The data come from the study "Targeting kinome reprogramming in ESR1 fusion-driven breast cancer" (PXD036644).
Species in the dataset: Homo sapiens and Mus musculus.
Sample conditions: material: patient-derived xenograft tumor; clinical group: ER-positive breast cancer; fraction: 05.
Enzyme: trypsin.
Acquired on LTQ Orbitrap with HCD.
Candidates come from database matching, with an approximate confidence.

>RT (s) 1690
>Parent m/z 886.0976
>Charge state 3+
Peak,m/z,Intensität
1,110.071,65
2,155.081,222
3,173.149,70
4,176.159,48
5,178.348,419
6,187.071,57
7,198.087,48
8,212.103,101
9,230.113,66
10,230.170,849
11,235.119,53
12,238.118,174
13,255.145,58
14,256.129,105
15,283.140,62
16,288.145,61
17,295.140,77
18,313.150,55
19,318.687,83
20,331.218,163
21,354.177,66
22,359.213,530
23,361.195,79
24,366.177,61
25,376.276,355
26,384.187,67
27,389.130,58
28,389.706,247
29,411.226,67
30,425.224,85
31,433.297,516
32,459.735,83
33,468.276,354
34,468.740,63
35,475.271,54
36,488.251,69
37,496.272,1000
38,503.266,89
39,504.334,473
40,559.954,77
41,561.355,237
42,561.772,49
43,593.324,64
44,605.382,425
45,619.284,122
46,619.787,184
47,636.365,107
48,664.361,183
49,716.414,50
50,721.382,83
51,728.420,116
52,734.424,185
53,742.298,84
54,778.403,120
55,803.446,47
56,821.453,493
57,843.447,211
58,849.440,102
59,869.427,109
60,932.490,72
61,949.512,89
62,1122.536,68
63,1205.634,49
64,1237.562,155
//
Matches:
1. [+229.1629]-EHPAGGASGEDASGPGTQSETAGK[+229.1629] [99%]
Modified residues: a TMT 6/10/11-plex tag on the N-terminus and a TMT 6/10/11-plex tag on K24; Chemical formula: C103[13C]8H176N30[15N]2O43; Monoisotopic mass: 2655.2778 Da; Error: -2.6 ppm; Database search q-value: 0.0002; From protein: Nuclear mitotic apparatus protein 1 (Numa1, E9Q7G0); Measured neutral mass: 2655.271 Da; Order not shown by the fragments: G9-E10, A12-T17
Identified fragments: 376.276 [y1+] | 433.297 [y2+] | 504.334 [y3+] | 605.382 [y4+] | 734.424 [y5+] | 821.453 [y6+] | 949.512 [y7+] | 359.213 [b1+] | 496.272 [b2+] | 593.324 [b3+] | 664.361 [b4+] | 721.382 [b5+] | 361.195 [b5++] | 778.403 [b6+] | 389.706 [b6++] | 849.440 [b7+] | 425.224 [b7++] | 468.740 [b8++] | 1122.536 [b10+] | 561.772 [b10++] | 1237.562 [b11+] | 619.284 [b11++] | 716.414 [y5-H2O+] | 803.446 [y6-H2O+] | 932.490 [y7-NH3+] | 459.735 [b8-H2O++] | 331.218 [a1+] | 468.276 [a2+] | 636.365 [a4+] | 155.081 [internal-GP] | 187.071 [internal-GE] | 212.103 [internal-GPG] | 230.113 [internal-TQ] | 235.119 [internal-HP] | 238.118 [internal-PGT-H2O] | 256.129 [internal-PGT] | 283.140 [internal-PAGG] | 313.150 [internal-ASGP] | 354.177 [internal-PAGGA] | 384.187 [internal-PGTQ] | 389.130 [internal-SGED] | 110.071 [immonium H] | 230.170 [whole tag] | 619.787 [b11++ iso1]